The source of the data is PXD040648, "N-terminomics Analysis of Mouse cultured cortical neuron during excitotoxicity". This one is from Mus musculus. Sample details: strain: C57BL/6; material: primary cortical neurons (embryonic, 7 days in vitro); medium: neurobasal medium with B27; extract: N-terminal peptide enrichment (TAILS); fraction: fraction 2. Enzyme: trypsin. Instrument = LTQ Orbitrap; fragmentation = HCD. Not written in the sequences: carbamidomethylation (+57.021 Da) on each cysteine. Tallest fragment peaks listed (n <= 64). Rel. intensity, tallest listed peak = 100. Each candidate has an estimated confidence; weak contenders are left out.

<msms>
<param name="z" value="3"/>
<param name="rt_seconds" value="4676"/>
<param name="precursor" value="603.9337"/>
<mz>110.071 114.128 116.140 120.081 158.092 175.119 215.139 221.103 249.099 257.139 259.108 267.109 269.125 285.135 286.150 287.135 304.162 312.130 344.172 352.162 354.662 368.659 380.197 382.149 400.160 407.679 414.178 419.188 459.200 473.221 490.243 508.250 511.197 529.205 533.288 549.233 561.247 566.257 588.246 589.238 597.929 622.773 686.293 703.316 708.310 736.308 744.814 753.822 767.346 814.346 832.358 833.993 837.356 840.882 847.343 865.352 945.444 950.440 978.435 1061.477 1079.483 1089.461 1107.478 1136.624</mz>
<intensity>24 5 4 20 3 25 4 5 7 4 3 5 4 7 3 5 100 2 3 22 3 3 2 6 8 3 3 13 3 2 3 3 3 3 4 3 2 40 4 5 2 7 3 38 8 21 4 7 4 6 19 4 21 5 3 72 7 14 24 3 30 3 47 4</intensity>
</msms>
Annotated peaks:
imm. H: 110.071
imm. F: 120.081
y1-NH3+: 158.092
y1+: 175.119
int(EH-H2O): 249.099
int(HF-CO): 257.139
b2-H2O+: 259.108
int(EH): 267.109
int(HF): 285.135
y2-H2O+: 286.150
y2-NH3+: 287.135
y2+: 304.162
y5++: 352.162
b6++: 368.659
int(HFD): 400.160
y6-H2O++: 407.679
int(EHF): 414.178
y3+: 419.188
y7++: 473.221
b4+: 490.243
int(EHFD): 529.205
y4-NH3+: 549.233
y4+: 566.257
b5-NH3+: 588.246
prec-H2O+++: 597.929
b10++: 622.773
y5-NH3+: 686.293
y5+: 703.316
a6+: 708.310
b6+: 736.308
b12-H2O++: 744.814
b12++: 753.822
y12++: 767.346
y6-H2O+: 814.346
y6+: 832.358
a7+: 837.356
y13++: 840.882
b7-H2O+: 847.343
b7+: 865.352
y7+: 945.444
a8+: 950.440
b8+: 978.435
a9+: 1079.483
b9-H2O+: 1089.461
b9+: 1107.478
Top candidate: [Acetyl]-SFGRDMELEHFDER (99%)
Chemical formula: C77H112N22O27S
Intensity explained: 91%
Protein: Serine/threonine-protein kinase DCLK1 (Dclk1, Q9JLM8)
Location: 2-15
Species: Mus musculus
Order not shown by the fragments: G3-R4, D5-M6